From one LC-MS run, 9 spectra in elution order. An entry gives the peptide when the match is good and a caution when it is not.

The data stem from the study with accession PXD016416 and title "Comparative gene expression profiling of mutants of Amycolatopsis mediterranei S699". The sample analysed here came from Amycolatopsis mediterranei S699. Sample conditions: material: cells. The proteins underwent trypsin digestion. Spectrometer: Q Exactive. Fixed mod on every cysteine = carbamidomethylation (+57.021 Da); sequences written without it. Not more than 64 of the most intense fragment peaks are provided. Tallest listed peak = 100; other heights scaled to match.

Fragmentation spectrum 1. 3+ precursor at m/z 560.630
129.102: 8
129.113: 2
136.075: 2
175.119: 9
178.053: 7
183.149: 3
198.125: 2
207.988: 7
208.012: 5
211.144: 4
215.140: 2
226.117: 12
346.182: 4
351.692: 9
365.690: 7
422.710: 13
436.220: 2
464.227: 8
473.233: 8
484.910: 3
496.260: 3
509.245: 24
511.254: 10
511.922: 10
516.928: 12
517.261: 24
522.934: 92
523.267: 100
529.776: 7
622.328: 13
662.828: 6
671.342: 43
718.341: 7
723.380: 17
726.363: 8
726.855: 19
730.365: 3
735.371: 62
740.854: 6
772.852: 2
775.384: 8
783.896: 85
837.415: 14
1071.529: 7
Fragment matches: y_1 +R 175.12, y_3 +NG 346.18, y_4 +Y 509.25, y_5 +L 622.33, y_6 +T 723.38, y_7 +N 837.42, y_9 +PH 1071.53, y_11++ +NR 671.34, y_12++ +Q 735.37, y_13++ +P 783.90, y_13+++ 522.93, b_2 +IP 211.14, b_9++ 529.78, y_11-NH3++ 662.83, y_12-H2O++ 726.36, y_12-NH3++ 726.86, y_13-NH3++ 775.38, b_4-NH3 436.22, a_2 183.15, int PQ-CO 198.13, int TL 215.14, int PQ 226.12, int PQNR 496.26, immonium R 129.11, immonium Y 136.08, y_13+++ isotope 523.27
Top hit: IPQNRPHNTLYNGR [confident]
PTMs: none; Protein match: glycerophosphodiester phosphodiesterase (RAM_46605, A0A9R0UEA7); Order not fixed by the main ion series: N4-R5, P6-H7, N12-G13

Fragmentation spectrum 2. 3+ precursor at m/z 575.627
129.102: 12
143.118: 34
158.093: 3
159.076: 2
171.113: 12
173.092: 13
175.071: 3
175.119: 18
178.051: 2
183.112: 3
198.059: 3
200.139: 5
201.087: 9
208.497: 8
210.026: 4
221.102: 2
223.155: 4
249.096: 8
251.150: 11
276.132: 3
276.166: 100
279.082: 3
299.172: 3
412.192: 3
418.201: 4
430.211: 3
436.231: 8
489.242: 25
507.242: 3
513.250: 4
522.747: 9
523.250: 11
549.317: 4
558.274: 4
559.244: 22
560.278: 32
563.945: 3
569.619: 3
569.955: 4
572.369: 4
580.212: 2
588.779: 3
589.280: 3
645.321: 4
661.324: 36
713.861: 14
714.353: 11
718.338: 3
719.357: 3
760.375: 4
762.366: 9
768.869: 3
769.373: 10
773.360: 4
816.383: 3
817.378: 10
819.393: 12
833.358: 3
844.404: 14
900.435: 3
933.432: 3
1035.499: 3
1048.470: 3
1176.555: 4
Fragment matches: y_1 +R 175.12, y_3 +NE 418.20, y_4 +A 489.24, y_5 +A 560.28, y_6 +T 661.32, y_7 +T 762.37, y_8 +G 819.39, y_9 +N 933.43, y_10 +D 1048.47, y_11 +K 1176.56, y_11++ 588.78, y_12++ +I 645.32, y_13++ +H 713.86, b_2 +AV 171.11, b_3 +Q 299.17, b_4 +H 436.23, b_5 +I 549.32, y_1-NH3 158.09, y_14-H2O++ 768.87, y_14-NH3++ 769.37, a_2 143.12, parent-H2O+++ 569.62, parent-NH3+++ 569.96, int GT 159.08, int TA 173.09, int HI-CO 223.16, int HI 251.15, y_11++ isotope 589.28
Top hit: AVQHIKDNGTTAANER [confident]
PTMs: none; Protein match: Pup--protein ligase (pafA, A0A9R0NZE2); Order not fixed by the main ion series: A1-V2, N14-E15

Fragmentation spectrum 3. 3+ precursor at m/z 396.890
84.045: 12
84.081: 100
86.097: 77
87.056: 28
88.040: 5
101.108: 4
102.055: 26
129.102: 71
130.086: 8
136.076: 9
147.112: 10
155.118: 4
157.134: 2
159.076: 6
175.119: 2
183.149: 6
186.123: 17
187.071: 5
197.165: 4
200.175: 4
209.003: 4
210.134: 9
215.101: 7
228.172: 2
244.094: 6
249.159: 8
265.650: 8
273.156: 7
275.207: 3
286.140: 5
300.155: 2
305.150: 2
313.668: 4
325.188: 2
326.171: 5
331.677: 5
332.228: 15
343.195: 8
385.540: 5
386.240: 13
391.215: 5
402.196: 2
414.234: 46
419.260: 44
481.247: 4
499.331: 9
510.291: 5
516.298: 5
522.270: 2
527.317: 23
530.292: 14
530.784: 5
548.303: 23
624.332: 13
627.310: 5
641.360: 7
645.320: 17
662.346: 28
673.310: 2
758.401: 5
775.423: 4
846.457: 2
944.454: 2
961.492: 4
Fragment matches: y_1 +K 147.11, y_2 +K 275.21, y_3 +G 332.23, y_4 +S 419.26, y_4++ 210.13, y_5 +E 548.30, y_6 +N 662.35, y_6++ 331.68, y_7 +L 775.42, y_8 +A 846.46, y_9 +D 961.49, y_9++ 481.25, y_10++ +V 530.78, b_2 +KV 228.17, b_3 +D 343.20, b_4 +A 414.23, b_5 +L 527.32, b_6 +N 641.36, y_1-H2O 129.10, y_1-NH3 130.09, y_5-H2O 530.29, y_5-H2O++ 265.65, y_6-NH3 645.32, y_7-NH3 758.40, y_10-NH3++ 522.27, b_3-H2O 325.19, b_3-NH3 326.17, b_5-NH3 510.29, b_6-NH3 624.33, a_1 101.11, a_2 200.18, a_4 386.24, parent-NH3+++ 391.22, int DA-CO 159.08, int GK 186.12, int DA 187.07, int VD 215.10, int NE 244.09, int SGK 273.16, int VDA 286.14, int DAL 300.16, int ESGK 402.20, immonium E-H2O 84.05, immonium K-NH3 84.08, immonium L/I 86.10, immonium N 87.06, immonium D 88.04, immonium E 102.06
Top hit: KVDALNESGKK [confident]
PTMs: none; Protein match: Small ribosomal subunit protein uS19 (rpsS, A0A9R0NRB4); Order not fixed by the main ion series: none

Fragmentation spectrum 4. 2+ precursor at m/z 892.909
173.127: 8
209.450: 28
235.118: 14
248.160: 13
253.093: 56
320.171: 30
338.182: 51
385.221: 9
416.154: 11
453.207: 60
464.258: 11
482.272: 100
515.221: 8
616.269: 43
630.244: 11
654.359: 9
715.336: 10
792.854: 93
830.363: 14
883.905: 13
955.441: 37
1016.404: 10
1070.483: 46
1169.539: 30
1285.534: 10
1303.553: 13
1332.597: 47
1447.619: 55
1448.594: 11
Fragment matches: y_2 +TK 248.16, y_3 +H 385.22, y_4 +P 482.27, y_6 +AT 654.36, y_9 +GED 955.44, y_10 +D 1070.48, y_11 +V 1169.54, y_12 +Y 1332.60, y_13 +D 1447.62, y_14++ +H 792.85, b_3 +SIH 338.18, b_4 +D 453.21, b_5 +Y 616.27, b_6 +V 715.34, b_7 +D 830.36, b_12 1303.55, y_4-H2O 464.26, b_3-H2O 320.17, b_12-H2O 1285.53, a_2 173.13, parent-H2O++ 883.91, int PH 235.12, int HD 253.09, int HDY 416.15, int HDYV 515.22
Top hit: SIHDYVDGEDATPHTK [confident]
PTMs: none; Protein match: Aconitate hydratase A (RAM_25225, A0A9R0NZK6); Order not fixed by the main ion series: S1-I2, G8-D10, A11-T12, T15-K16

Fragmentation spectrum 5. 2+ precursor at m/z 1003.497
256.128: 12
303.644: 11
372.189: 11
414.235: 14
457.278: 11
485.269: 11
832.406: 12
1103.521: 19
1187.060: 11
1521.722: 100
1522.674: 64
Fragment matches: y_8 832.41, y_11 +VGD 1103.52, y_15 1521.72, b_5 414.24, b_6 +A 485.27, a_6 457.28, int PAS 256.13
Top hit: ALTGAAPASYVGDSTSPDAVR [possible]

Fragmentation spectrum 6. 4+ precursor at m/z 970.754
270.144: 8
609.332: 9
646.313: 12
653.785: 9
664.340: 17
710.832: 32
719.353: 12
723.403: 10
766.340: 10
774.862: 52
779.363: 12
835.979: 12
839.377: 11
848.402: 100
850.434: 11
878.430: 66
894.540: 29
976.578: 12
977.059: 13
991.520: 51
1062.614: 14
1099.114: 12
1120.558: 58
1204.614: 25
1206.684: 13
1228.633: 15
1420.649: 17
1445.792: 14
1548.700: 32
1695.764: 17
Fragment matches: y_10 894.54, y_12 +PA 1062.61, y_16 1445.79, y_16++ 723.40, y_18++ +PK 835.98, y_21++ +PAL 976.58, y_24++ +SAS 1099.11, b_3 +TPA 270.14, b_13++ 653.79
Top hit: TPAGSTYSFAGEHYTLSASPALPKPAQSPAPPVIIGGGGK [possible]

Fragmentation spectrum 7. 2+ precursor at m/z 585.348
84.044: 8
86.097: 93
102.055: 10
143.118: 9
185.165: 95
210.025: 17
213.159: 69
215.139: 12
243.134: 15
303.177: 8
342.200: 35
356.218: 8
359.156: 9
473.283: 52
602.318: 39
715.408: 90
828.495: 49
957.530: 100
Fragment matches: y_2 +QR 303.18, y_4 +GI 473.28, y_5 +E 602.32, y_6 +L 715.41, y_7 +I 828.50, y_8 +E 957.53, b_2 +VL 213.16, b_3 +E 342.20, a_2 185.17, int LE-CO 215.14, int LE 243.13, int LEI 356.22, immonium E-H2O 84.04, immonium L/I 86.10, immonium E 102.06
Top hit: VLEILEGIQR [confident]
PTMs: none; Protein match: Catalase-peroxidase (katG, A0A9R0NXZ1); Order not fixed by the main ion series: V1-L2, G7-I8, Q9-R10

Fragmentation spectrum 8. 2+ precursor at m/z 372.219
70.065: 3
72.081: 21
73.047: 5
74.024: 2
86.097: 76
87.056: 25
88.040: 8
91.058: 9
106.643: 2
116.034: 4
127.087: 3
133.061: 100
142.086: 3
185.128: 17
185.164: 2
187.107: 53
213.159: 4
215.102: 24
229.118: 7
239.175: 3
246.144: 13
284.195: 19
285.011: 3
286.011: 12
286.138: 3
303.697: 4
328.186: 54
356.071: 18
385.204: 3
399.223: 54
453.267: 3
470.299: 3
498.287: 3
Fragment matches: y_1 +N 133.06, y_2 +I 246.14, b_2 +DV 215.10, b_3 +L 328.19, b_4 +A 399.22, b_5 +V 498.29, y_1-NH3 116.03, y_2-NH3 229.12, a_1 88.04, a_2 187.11, a_5 470.30, int LA 185.13, int VL-CO 185.16, int VL 213.16, int VLA 284.20, immonium V 72.08, immonium L/I 86.10, immonium N 87.06
Top hit: DVLAVIN [confident]
PTMs: none; Order not fixed by the main ion series: D1-V2

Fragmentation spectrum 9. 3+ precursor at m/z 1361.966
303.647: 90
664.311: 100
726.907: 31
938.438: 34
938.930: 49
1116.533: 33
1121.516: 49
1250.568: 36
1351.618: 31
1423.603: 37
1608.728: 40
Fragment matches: y_6 664.31, y_10 1121.52, y_11 +E 1250.57, y_12 +T 1351.62, y_15 +DAA 1608.73, y_18++ +PAV 938.44, b_12 1116.53
Top hit: KATVTDGSGAEVDLSELFGSDEPAVDAATEETQVTDETAK [possible]